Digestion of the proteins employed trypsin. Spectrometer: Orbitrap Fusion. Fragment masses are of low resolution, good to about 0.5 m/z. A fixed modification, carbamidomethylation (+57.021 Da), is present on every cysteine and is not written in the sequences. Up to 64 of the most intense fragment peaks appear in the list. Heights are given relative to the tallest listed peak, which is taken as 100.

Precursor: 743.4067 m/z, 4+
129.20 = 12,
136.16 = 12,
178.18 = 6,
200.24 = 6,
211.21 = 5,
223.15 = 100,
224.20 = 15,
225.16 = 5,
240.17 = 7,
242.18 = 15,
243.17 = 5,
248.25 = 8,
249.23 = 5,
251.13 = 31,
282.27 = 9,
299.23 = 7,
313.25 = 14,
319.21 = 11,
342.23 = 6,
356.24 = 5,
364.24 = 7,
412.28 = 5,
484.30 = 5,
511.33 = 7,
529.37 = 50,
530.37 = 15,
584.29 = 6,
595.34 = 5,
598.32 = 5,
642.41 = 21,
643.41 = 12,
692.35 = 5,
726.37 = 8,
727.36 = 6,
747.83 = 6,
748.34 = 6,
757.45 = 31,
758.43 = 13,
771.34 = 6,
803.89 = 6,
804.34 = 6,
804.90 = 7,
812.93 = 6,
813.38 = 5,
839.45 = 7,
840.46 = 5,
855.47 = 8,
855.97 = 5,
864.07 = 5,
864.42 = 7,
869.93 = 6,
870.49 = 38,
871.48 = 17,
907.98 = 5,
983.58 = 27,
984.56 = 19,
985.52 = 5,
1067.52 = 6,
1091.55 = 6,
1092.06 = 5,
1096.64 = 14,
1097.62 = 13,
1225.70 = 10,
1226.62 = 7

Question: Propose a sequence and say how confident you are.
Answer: SYLQAVQTEKNPEEKEIIIDLPLATK, probability 0.99

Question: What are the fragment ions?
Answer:
129.20  y1-H2O
136.16  Imm-Y
223.15  a2
248.25  y2
251.13  b2
282.27  b5++
319.21  y3
364.24  b3
511.33  y5-H2O
529.37  y5
530.37  y5 isotope
642.41  y6
643.41  y6 isotope
757.45  y7
758.43  y7 isotope
870.49  y8
871.48  y8 isotope
983.58  y9
984.56  y9 isotope
1096.64  y10
1225.70  y11
1226.62  y11 isotope

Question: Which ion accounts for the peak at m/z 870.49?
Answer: The ion y8 gives the peak at m/z 870.49; it corresponds to the last 8 residues (IDLPLATK), charge 1+.

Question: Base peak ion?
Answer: m/z 223.15: a2, the first 2 residues (SY), charge 1+, minus CO.

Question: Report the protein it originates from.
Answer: Photosystem I reaction center subunit III (Tery_1634, Q115B4), residues 105 to 130.